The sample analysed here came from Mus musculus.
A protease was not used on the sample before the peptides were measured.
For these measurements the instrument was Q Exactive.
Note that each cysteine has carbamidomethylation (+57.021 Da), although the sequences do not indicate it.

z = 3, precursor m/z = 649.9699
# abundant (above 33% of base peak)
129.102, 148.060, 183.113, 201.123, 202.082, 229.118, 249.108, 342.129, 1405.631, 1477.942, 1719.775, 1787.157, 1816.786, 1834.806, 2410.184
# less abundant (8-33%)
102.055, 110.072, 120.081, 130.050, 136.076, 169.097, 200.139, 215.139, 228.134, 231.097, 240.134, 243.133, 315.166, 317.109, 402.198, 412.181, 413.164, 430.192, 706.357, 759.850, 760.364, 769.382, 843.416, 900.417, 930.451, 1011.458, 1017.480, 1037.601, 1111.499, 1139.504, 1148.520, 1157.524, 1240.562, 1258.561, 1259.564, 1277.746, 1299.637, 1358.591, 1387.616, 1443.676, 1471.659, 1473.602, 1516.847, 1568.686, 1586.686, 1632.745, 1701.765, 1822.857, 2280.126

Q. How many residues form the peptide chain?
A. Residues: 17.

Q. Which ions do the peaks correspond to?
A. 1719.78 y15+; 229.12 b2+; 1834.81 y16+; 249.11 y2+; 201.12 a2+; 202.08 int. SN; 1405.63 y12+; 148.06 y1+; 1816.79 y16-H2O+; 1148.52 y10+; 1017.48 y9+; 317.11 int. DSN; 1387.62 y12-H2O+; 430.19 b4+; 1259.56 y11-NH3+; 102.06 imm(E); 413.16 b4-NH3+; 1701.77 y15-H2O+; 706.36 y6+; 1632.75 y14+; 200.14 int. NI-CO; 215.14 int. IT; 110.07 imm(H); 130.05 y1-H2O+; 1258.56 y11-H2O+; 1586.69 b14+; 315.17 int. SNI; 930.45 y8+; 759.85 y13++; 231.10 y2-H2O+; 402.20 a4+; 412.18 b4-H2O+; 843.42 y7+; 243.13 int. IE; 1568.69 b14-H2O+; 228.13 int. NI

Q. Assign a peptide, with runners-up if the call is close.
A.
  IDSNIEQMSSHKSEITE	confident, 99%

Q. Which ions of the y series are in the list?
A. y1, y2, y6, y7, y8, y9, y10, y12, y13, y14, y15 and y16.